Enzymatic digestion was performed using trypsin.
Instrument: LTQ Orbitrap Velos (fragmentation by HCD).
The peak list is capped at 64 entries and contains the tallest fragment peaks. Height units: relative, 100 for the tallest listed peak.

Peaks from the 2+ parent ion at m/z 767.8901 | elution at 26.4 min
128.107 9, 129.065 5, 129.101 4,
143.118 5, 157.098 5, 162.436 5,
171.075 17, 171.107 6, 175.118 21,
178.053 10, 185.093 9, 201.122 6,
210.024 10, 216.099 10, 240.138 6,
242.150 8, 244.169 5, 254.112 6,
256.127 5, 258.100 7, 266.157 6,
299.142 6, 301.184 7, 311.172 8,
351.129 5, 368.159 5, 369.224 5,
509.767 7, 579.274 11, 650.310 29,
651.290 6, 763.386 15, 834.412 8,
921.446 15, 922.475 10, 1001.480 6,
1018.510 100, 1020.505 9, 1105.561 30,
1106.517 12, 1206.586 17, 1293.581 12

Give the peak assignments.
175.118 -> y1; 579.274 -> y5; 650.310 -> y6; 763.386 -> y7; 834.412 -> y8; 921.446 -> y9; 1018.510 -> y10; 509.767 -> y10^2; 1105.561 -> y11; 1206.586 -> y12; 129.065 -> b2; 242.150 -> b3; 1001.480 -> y10-NH3; 311.172 -> b4-H2O; 157.098 -> int SP-CO; 185.093 -> int SP; 201.122 -> int LS; 256.127 -> int PSA

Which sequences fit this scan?
AGLSTSPSAIASTSER
Estimated confidence: confident, 99%

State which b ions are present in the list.
b2 and b3.